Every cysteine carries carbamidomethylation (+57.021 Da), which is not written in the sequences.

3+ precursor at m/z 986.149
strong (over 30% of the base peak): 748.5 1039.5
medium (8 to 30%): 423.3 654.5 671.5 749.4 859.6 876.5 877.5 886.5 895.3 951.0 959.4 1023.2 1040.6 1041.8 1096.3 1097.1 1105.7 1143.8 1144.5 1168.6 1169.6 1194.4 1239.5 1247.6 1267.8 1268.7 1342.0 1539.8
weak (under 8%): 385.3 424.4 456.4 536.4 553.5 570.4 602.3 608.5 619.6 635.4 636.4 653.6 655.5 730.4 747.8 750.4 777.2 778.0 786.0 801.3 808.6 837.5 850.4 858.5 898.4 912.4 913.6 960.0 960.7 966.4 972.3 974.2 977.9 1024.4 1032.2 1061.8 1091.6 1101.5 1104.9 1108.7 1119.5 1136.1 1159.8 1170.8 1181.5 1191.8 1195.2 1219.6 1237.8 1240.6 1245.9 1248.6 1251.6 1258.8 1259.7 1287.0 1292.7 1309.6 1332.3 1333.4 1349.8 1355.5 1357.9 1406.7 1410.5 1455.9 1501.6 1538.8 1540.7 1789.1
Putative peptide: VSVVANTPSGPVEAFDFAEYQPDLFEK
Reliability: 0.99
Modified residues: none
Molecular formula: C136H198N30O44
Backbone bonds with an ion: 16 of 26
Assignments: 385.3 (b4), 423.3 (y3), 424.4 (y3 isotope), 456.4 (b5), 536.4 (y4), 570.4 (b6), 619.6 (b13^2+), 671.5 (b7), 730.4 (y6-H2O), 748.5 (y6), 749.4 (y6 isotope), 786.0 (b16^2+), 837.5 (b9-H2O), 858.5 (y7-H2O), 859.6 (b17^2+), 876.5 (y7), 895.3 (b18^2+), 959.4 (b19^2+), 1023.2 (y17^2+), 1039.5 (y8), 1040.6 (y8 isotope), 1091.6 (b12-NH3), 1096.3 (b21-H2O^2+), 1108.7 (b12), 1143.8 (y20^2+), 1144.5 (b22-H2O^2+), 1168.6 (y9), 1169.6 (y9 isotope), 1194.4 (y21^2+), 1237.8 (b13), 1239.5 (y10), 1240.6 (y10 isotope), 1267.8 (b24^2+), 1455.9 (b15), 1789.1 (b18)

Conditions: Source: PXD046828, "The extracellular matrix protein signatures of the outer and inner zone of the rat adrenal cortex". Sample source (organism): Rattus norvegicus. Sample details: strain: Sprague-Dawley; extract: decellularized extracellular matrix; sex: female. Protease used: trypsin. Instrument used: LTQ Orbitrap Velos. Fragmentation used: CID. Low-resolution MS/MS; allow 0.5 m/z on fragment masses.